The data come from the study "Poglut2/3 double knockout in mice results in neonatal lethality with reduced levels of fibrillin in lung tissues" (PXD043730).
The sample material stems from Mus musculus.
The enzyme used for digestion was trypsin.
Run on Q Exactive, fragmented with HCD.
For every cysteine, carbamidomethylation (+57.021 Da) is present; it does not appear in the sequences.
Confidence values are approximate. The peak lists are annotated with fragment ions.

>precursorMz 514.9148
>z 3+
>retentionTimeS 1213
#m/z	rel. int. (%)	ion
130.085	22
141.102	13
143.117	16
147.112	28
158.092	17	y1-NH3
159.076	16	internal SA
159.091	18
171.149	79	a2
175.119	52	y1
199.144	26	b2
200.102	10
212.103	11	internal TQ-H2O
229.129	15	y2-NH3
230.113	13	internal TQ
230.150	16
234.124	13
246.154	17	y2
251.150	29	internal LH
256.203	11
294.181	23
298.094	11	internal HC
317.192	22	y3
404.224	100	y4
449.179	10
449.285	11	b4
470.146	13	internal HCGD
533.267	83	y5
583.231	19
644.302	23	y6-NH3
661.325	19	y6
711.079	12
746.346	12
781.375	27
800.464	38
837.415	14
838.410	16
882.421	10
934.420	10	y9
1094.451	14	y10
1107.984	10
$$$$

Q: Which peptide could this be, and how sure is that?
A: VVLHCGDTQESAAR
Confidence: 99%

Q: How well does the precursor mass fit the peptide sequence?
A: The m/z should be 514.9158 in theory, so the error is -2.0 ppm.